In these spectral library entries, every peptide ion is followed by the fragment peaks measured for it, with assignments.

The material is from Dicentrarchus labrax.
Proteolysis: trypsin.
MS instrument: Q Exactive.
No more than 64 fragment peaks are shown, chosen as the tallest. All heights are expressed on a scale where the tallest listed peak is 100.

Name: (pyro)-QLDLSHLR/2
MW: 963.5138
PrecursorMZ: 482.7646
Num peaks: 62
70.066 24
72.081 21
74.061 3
84.045 7 a1+
84.081 10
86.097 100 Imm-L/I
87.045 7
87.452 3
88.040 5 Imm-D
101.037 2
101.071 3 Imm-Q
104.053 3
109.868 2
110.072 10 Imm-H
120.081 21
124.956 2
129.102 8
130.065 4
130.086 3
132.081 3
136.076 25
143.118 3
159.092 2
169.133 5
173.128 3 internal-LS-CO
175.119 24 y1+
179.092 2
186.124 4
187.087 3
187.144 4
197.129 25 a2+
201.123 12 internal-LS
207.113 3 b2-H2O+
213.134 4
213.627 2
217.402 3
225.097 3 internal-SH
225.123 9 b2+
229.118 3 internal-LD
251.151 3 internal-HL
251.684 2
255.149 3
256.650 7 y4++
261.087 3
272.176 3
278.113 7
288.203 23 y2+
313.193 8 y5++
340.150 5 b3+
370.707 4 y6++
425.263 17 y3+
442.731 3
446.677 3
473.759 4 p-H2O++
495.267 2 y4-NH3+
512.294 35 y4+
533.224 2
573.332 6
625.376 6 y5+
651.878 2
686.417 3
740.403 5 y6+
Confidence: 0.99

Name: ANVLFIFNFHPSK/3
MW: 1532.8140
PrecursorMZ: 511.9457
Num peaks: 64
110.072 25 Imm-H
120.081 86 Imm-F
129.103 7 y1-H2O+
130.086 4 y1-NH3+
136.076 3
141.066 21
147.113 9 y1+
152.034 4
158.093 8 a2+
169.061 26 b2-NH3+
169.097 2
173.128 5
175.119 4
185.092 3 internal-PS
185.165 14 internal-VL-CO
186.087 100 b2+
186.124 11 internal-NV-CO
212.119 3
213.160 12 internal-VL
214.118 3 internal-NV
233.165 77 internal-LF-CO
234.145 9 y2+
235.119 8 internal-HP
240.113 3
240.134 26
257.140 2
257.161 6 a3+
258.144 3
261.160 31 internal-LF
262.118 8 internal-FN
268.129 4 b3-NH3+
285.156 21 b3+
308.197 3
313.187 3 y3-H2O+
315.205 2
327.202 3 internal-NVL
331.197 32 y3+
353.218 11
360.228 3 internal-VLF
375.202 3 internal-IFN
381.167 3
399.178 7 internal-NFH
409.188 3 internal-FNF
438.722 3 y7++
450.246 7 y4-H2O+
468.258 8 y4+
485.250 3
501.225 5
518.252 10
529.217 2
546.246 16 internal-FNFH
582.302 6
615.324 8 y5+
631.334 5
659.331 7
712.339 3 y6-NH3+
729.367 16 y6+
761.376 3
778.402 3
806.397 5
859.406 3 y7-NH3+
876.436 55 y7+
989.522 15 y8+
1136.583 4 y9+
Confidence: 0.99